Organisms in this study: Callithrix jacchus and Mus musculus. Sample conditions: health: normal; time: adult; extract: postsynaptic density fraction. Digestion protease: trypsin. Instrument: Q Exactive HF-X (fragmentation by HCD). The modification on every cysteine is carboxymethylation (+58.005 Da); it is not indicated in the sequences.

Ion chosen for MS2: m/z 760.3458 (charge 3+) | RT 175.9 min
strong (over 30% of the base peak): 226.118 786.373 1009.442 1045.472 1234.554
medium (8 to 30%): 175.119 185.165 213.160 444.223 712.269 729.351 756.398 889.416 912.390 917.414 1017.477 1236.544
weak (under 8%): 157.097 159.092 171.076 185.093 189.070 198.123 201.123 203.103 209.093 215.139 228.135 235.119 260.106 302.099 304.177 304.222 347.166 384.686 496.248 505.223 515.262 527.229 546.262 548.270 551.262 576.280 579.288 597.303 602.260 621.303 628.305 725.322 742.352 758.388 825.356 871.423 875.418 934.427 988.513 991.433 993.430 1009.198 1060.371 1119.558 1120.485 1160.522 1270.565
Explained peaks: 175.119 = y(1) +R; 551.262 = y(5); 712.269 = y(6) +C; 825.356 = y(7) +L; 912.390 = y(8) +S; 1009.442 = y(9) +P; 505.223 = y(9) 2+; 1234.554 = y(11) +PQ; 444.223 = b(4); 628.305 = b(6) +PS; 729.351 = b(7) +T; 786.373 = b(8) +G; 917.414 = b(9) +M; 1045.472 = b(10) +Q; 991.433 = y(9)-H2O; 1120.485 = y(10)-NH3; 384.686 = b(8)-H2O 2+; 889.416 = a(9); 1017.477 = a(10); 157.097 = int PS-CO; 185.093 = int PS; 189.070 = int GM; 198.123 = int QP-CO; 201.123 = int SL; 226.118 = int QP; 260.106 = int MQ; 602.260 = int PSTGMQ
Shortlist:
1) DRTAPSTGMQPQPSLCSSAMR | confident
Modified residues: only the fixed ones
Error: +0.7 ppm
Bond coverage: 12 of 20
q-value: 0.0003
Organism: Callithrix jacchus